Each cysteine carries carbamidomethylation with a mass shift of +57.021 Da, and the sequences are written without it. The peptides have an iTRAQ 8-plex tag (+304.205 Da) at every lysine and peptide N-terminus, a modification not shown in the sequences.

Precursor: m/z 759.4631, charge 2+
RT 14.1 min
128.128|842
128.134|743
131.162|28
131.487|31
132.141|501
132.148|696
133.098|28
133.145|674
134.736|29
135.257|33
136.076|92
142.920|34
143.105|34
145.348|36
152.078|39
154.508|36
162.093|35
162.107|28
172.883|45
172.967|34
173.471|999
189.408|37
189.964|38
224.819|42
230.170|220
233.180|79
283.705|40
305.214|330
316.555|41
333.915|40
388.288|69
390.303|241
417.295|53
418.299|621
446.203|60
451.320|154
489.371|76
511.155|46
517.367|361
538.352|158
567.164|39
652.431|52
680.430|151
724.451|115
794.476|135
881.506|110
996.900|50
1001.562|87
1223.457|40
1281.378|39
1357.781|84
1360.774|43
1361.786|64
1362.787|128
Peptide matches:
  LVYNSVSK (0.99)
Chemical formula: C55[13C]14H116N16[15N]2O19
Precursor mass error: +2.8 ppm
Intensity explained: 30%
Cleavages seen: 7 of 7
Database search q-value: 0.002
Source protein: Arginase (CAR1, P00812)
Residues: 101-108
Precursor neutral mass: 1516.912 Da
Order taken from the database: none
Peak annotations: y1 = 451.320; y2 = 538.352; y4 = 724.451; y6 = 1001.562; b1 = 418.299; b2 = 517.367; b3 = 680.430; b4 = 794.476; b5 = 881.506; a1 = 390.303; a2 = 489.371; a3 = 652.431; immonium Y = 136.076; tag ion = 305.214

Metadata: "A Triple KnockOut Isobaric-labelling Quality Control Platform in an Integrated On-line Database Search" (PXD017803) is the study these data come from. The sample under study is from Saccharomyces cerevisiae. enzyme=trypsin. The fragments were produced by HCD.